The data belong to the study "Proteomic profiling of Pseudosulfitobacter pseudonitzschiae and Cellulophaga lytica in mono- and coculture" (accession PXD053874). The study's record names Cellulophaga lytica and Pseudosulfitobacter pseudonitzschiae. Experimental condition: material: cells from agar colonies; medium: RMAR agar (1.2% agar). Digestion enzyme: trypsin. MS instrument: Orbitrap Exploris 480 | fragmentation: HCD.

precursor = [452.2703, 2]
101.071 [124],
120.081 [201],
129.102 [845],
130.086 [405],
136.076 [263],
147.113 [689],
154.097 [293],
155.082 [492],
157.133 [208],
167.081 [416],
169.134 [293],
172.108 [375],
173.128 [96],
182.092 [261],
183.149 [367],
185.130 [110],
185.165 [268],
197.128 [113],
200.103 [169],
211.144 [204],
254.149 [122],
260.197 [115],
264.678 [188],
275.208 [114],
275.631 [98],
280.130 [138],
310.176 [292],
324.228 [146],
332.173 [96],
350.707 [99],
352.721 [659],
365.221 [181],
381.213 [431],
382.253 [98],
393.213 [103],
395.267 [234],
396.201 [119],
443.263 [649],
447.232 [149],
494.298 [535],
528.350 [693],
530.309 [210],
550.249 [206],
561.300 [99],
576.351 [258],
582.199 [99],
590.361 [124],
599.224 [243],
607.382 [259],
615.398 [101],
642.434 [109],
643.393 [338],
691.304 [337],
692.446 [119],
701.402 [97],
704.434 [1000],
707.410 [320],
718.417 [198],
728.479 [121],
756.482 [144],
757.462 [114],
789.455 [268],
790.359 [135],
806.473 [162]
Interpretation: QAPIIAYK
How sure: 99%
Other possibilities: none found
Molecular formula: C43H70N10O11; Calculated mass: 902.5226 Da; Precursor mass error: +3.9 ppm; Bonds covered: 6 of 7; Taxon: Cellulophaga lytica; Measured neutral mass: 902.526 Da; Order not shown by the fragments: Q1-A2
Peak identities: {"y1+": 147.113, "y2+": 310.176, "y3+": 381.213, "y4+": 494.298, "y5+": 607.382, "y6+": 704.434, "y6++": 352.721, "b2+": 200.103, "y1-H2O+": 129.102, "y1-NH3+": 130.086, "b2-H2O+": 182.092, "b3-NH3+": 280.130, "b4-NH3+": 393.213, "b6-H2O+": 576.351, "a1+": 101.071, "a2+": 172.108, "p-H2O++": 443.263, "internal IA-CO": 157.133, "internal PI-CO": 183.149, "internal IA": 185.130, "internal PI": 211.144, "internal PII": 324.228, "internal APII": 395.267, "Imm-Y": 136.076}